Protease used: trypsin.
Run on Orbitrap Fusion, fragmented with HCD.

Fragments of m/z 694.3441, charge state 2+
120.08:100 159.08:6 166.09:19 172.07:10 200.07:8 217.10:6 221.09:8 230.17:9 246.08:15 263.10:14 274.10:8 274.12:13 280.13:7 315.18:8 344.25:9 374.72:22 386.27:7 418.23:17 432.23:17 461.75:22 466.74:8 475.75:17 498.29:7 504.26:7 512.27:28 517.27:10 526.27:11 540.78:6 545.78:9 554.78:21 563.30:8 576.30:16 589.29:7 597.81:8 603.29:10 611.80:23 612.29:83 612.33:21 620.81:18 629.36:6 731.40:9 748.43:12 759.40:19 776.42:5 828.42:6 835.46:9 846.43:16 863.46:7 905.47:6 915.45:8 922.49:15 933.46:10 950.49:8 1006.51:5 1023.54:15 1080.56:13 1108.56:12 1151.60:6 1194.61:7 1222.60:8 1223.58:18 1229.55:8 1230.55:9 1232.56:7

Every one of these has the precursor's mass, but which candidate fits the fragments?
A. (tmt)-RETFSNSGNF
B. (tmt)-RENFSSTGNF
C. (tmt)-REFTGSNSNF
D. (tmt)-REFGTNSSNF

Result: B, (tmt)-RENFSSTGNF.

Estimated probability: 99%
Assignments: 166.09 = y_1 | 280.13 = y_2 | 386.27 = b_1 | 629.36 = b_3 | 776.42 = b_4 | 863.46 = b_5 | 432.23 = b_5²⁺ | 950.49 = b_6 | 475.75 = b_6²⁺ | 526.27 = b_7²⁺ | 1108.56 = b_8 | 554.78 = b_8²⁺ | 1222.60 = b_9 | 611.80 = b_9²⁺ | 263.10 = y_2-NH3 | 498.29 = b_2-NH3 | 612.33 = b_3-NH3 | 759.40 = b_4-NH3 | 846.43 = b_5-NH3 | 933.46 = b_6-NH3 | 466.74 = b_6-H2O²⁺ | 517.27 = b_7-H2O²⁺ | 545.78 = b_8-H2O²⁺ | 603.29 = b_9-NH3²⁺ | 748.43 = a_4 | 835.46 = a_5 | 922.49 = a_6 | 1080.56 = a_8 | 1194.61 = a_9 | 159.08 = internal-TG | 172.07 = internal-GN | 120.08 = immonium F | 230.17 = cleaved tag